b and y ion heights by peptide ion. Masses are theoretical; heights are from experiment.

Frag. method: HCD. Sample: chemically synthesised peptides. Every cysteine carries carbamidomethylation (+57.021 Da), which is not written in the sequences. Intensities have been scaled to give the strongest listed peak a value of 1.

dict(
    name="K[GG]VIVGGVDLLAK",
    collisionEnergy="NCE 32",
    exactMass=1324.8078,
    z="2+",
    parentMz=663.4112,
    mass=[147.11,218.15,331.23,342.21,444.32,455.30,554.37,715.43,767.48,772.46,871.52,984.61,1083.68],
    intensity=[0.210,0.130,0.110,0.230,0.090,0.340,0.160,0.100,0.050,0.610,0.630,1.000,0.080],
    label=["y1+","y2+","y3+","b2+","y4+","b3+","b4+","y7+","b7+","y8+","y9+","y10+","y11+"]
)

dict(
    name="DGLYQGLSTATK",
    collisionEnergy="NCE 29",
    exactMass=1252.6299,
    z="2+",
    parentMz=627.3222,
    mass=[147.11,173.06,248.16,286.14,319.20,403.22,420.25,449.20,484.76,507.28,541.30,577.26,620.36,634.28,677.38,747.37,805.44,968.50,1107.53],
    intensity=[0.200,0.070,0.090,0.760,0.060,0.020,0.090,0.110,0.160,0.220,0.020,0.040,0.090,0.020,1.000,0.030,0.660,0.630,0.020],
    label=["y1+","b2+","y2+","b3+","y3+","y8++","y4+","b4+","y9++","y5+","y10++","b5+","y6+","b6+","y7+","b7+","y8+","y9+","b11+"]
)

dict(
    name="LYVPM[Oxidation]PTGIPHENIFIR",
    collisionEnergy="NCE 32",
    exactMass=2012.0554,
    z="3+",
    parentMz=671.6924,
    mass=[175.12,277.15,288.20,376.22,435.27,464.75,513.28,548.36,569.82,598.33,648.86,662.40,697.38,770.90,791.44,819.43,868.96,928.50,1025.55,1138.64,1195.66,1296.71,1393.76],
    intensity=[0.080,1.000,0.020,0.060,0.050,0.070,0.360,0.020,0.020,0.050,0.060,0.110,0.710,0.070,0.140,0.180,0.020,0.060,0.830,0.020,0.060,0.020,0.250],
    label=["y1+","b2+","y2+","b3+","y3+","y7++","y8++","y4+","y9++","y10++","y11++","y5+","y12++","y13++","y6+","y14++","y15++","y7+","y8+","y9+","y10+","y11+","y12+"]
)

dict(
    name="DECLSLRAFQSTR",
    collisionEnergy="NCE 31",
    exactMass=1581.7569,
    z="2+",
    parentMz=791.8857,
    mass=[175.12,245.08,276.17,363.20,405.11,433.24,489.78,491.26,518.19,533.29,589.84,605.22,638.33,669.85,709.36,734.37,874.41,945.45,1065.58,1092.51,1220.57,1307.60,1408.65],
    intensity=[0.220,0.060,0.060,0.050,0.190,0.010,0.030,0.050,0.020,0.030,0.030,0.020,0.060,0.400,0.160,1.000,0.040,0.030,0.010,0.030,0.050,0.030,0.040],
    label=["y1+","b2+","y2+","y3+","b3+","y7++","y8++","y4+","b4+","y9++","y10++","b5+","y5+","y11++","y6+","y12++","b7+","b8+","y9+","b9+","b10+","b11+","b12+"]
)

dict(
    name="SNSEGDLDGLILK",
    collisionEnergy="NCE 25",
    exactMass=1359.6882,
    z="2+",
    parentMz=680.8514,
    mass=[147.11,202.08,260.20,289.11,373.28,418.16,475.18,486.36,543.39,580.31,590.21,637.34,658.41,703.29,771.50,818.32,886.52,943.55,988.42,1072.59,1101.51,1159.62,1214.59],
    intensity=[0.140,0.660,0.230,0.210,0.150,0.100,0.020,0.020,0.200,0.140,0.040,0.030,0.260,0.020,0.260,0.020,0.170,1.000,0.030,0.320,0.030,0.600,0.010],
    label=["y1+","b2+","y2+","b3+","y3+","b4+","b5+","y4+","y5+","y11++","b6+","y12++","y6+","b7+","y7+","b8+","y8+","y9+","b10+","y10+","b11+","y11+","b12+"]
)

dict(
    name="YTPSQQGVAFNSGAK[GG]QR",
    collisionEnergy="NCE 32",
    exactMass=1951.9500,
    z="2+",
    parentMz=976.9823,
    mass=[175.12,265.12,303.18,449.20,545.32,616.35,673.37,705.32,752.88,760.41,762.34,796.40,844.93,861.41,874.45,895.45,1021.52,1092.55,1191.62,1248.64,1376.70,1504.76,1591.79,1688.85],
    intensity=[0.070,0.050,0.060,0.010,0.060,0.030,0.120,0.020,0.020,0.210,0.010,0.020,0.400,0.020,0.340,0.050,0.530,1.000,0.180,0.690,0.340,0.050,0.070,0.080],
    label=["y1+","b2+","y2+","b4+","y3+","y4+","y5+","b6+","y13++","y6+","b7+","y14++","y15++","b8+","y7+","y16++","y8+","y9+","y10+","y11+","y12+","y13+","y14+","y15+"]
)